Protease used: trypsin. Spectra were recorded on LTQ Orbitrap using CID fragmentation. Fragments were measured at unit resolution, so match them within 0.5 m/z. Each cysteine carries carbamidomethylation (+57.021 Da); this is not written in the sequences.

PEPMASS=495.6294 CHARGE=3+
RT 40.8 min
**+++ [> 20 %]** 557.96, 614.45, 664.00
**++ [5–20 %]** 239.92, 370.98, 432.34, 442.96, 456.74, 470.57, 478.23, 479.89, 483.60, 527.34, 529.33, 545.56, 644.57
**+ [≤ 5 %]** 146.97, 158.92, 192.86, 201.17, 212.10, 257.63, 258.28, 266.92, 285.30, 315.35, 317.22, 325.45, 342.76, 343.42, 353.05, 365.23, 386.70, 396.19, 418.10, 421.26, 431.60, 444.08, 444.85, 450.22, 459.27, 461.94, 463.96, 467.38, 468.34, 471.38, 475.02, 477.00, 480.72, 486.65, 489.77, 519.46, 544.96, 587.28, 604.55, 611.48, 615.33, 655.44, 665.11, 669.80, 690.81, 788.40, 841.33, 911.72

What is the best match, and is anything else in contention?
GTVLGVADKVIDAVK
How sure: confident, 99%

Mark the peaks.
  317.22 y3
  432.34 y4
  545.56 y5
  644.57 y6
  479.89 y9++
  529.33 y10++
  557.96 y11++
  614.45 y12++
  664.00 y13++
  442.96 y13+++
  841.33 b9
  421.26 b9++
  489.77 precursor-H2O+++

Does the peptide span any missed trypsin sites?
The sequence shows 1: after K9.